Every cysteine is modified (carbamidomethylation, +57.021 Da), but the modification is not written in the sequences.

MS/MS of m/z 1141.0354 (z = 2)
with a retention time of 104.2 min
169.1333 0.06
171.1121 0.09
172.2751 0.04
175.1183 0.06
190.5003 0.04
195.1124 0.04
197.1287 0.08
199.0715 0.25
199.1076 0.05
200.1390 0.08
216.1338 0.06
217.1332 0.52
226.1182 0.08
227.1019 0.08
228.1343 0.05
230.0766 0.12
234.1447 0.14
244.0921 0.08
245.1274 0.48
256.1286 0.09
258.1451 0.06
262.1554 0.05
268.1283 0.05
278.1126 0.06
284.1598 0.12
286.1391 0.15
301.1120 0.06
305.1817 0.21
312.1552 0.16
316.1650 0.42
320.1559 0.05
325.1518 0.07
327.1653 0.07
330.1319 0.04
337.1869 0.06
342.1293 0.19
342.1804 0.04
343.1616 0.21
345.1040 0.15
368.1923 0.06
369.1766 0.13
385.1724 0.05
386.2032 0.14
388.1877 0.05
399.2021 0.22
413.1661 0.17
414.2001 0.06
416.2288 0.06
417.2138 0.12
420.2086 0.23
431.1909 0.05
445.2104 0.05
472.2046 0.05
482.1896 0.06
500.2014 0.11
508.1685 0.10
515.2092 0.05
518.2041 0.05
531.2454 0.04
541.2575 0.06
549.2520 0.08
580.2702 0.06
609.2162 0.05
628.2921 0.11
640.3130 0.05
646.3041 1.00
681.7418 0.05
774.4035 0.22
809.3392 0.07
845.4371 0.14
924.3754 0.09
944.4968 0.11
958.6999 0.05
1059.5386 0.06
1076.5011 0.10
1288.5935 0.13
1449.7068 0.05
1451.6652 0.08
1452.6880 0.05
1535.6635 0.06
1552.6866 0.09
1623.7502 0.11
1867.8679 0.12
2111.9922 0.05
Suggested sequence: DGLGAPFATYNDDVAKPEDASK, probability 99%
Modifications: none
Theoretical neutral mass: 2280.0546 Da
Error: +0.7 ppm
Explained intensity: 53%
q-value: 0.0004
Protein: Uncharacterized protein (CHLRE_08g367550v5, A0A2K3DGZ5)
Organism: Chlamydomonas reinhardtii
Residues the ladder does not order: D1-L3, P6-F7, A8-T9, N11-D12, S21-K22
Ions assigned: 216.1338 y2-H2O | 226.1182 internal GAP | 228.1343 internal GLG | 234.1447 y2 | 258.1451 a3 | 268.1283 b3-H2O | 286.1391 b3 | 305.1817 y3 | 316.1650 internal APF | 325.1518 b4-H2O | 330.1319 internal DDV | 342.1293 internal PED | 343.1616 b4 | 345.1040 internal NDD | 386.2032 a5 | 413.1661 internal PEDA | 414.2001 b5 | 417.2138 internal PFAT | 420.2086 y4 | 500.2014 internal PEDAS | 508.1685 internal YNDD | 531.2454 y5-H2O | 549.2520 y5 | 628.2921 y6-H2O | 640.3130 b7-H2O | 646.3041 y6 | 774.4035 y7 | 845.4371 y8 | 944.4968 y9 | 1059.5386 y10 | 1288.5935 y12 | 1451.6652 y13 | 1623.7502 y15 | 1867.8679 y17

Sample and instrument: This sample is of Chlamydomonas reinhardtii origin. The protease here was trypsin. Fragmentation was carried out by HCD, with Q Exactive HF as the instrument.